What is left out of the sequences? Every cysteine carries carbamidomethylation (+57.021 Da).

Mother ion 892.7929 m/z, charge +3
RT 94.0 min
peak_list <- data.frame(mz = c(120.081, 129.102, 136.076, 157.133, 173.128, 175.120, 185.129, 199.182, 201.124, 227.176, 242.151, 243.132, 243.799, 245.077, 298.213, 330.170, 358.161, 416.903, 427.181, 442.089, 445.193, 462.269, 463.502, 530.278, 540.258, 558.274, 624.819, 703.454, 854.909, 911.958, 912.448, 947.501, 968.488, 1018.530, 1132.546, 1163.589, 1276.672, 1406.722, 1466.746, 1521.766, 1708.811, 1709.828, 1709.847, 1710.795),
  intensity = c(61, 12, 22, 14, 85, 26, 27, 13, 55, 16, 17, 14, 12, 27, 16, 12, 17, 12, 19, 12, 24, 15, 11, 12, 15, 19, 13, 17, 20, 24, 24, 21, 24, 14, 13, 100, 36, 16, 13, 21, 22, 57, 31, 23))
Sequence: SLQ(+0.98)DIIAILGMDELSEEDKLTVSR, 0.90
PTMs: deamidation on Q3
Cleavages seen: 11 of 23
Protein's organism: Homo sapiens
Observed mass: 2675.357 Da
Fragment assignments:
- 175.120: y1
- 462.269: y4
- 703.454: y6
- 947.501: y8
- 1163.589: y10
- 1276.672: y11
- 1708.811: y15
- 854.909: y15^2
- 201.124: b2
- 330.170: b3
- 445.193: b4
- 558.274: b5
- 530.278: y9-NH3^2
- 427.181: b4-H2O
- 540.258: b5-H2O
- 173.128: a2
- 157.133: internal IA-CO
- 185.129: internal IA
- 199.182: internal II-CO
- 227.176: internal II
- 243.132: internal LQ(+0.98)
- 245.077: internal Q(+0.98)D
- 298.213: internal IIA
- 358.161: internal LQ(+0.98)D

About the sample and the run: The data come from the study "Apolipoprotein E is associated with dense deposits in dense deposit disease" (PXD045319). The specimen is from Homo sapiens. Sample details: material: laser-microdissected glomeruli (FFPE kidney biopsy). The digesting enzyme was trypsin.